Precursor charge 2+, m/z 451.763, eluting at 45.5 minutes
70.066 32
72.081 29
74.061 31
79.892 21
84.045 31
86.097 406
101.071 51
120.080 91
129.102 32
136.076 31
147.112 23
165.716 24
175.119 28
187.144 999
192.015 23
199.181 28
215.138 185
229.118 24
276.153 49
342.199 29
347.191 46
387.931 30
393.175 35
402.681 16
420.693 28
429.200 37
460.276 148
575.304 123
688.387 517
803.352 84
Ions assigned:
y_1 147.11
y_2 276.15
y_3 347.19
y_4 460.28
y_5 575.30
y_6 688.39
b_2 215.14
y_1-H2O 129.10
a_1 74.06
a_2 187.14
int ID 229.12
int LID 342.20
int DLAE 429.20
imm(E-H2O) 84.05
imm(L/I) 86.10
Ranking:
#1 TLIDLAEK (very strong)
Mods: none | Calculated mass: 901.5120 Da | Intensity explained: 83%

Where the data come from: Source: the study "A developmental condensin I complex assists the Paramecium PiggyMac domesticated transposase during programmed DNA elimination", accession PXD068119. The sample is from Paramecium tetraurelia. Protease: trypsin. MS/MS acquired on timsTOF Pro 2.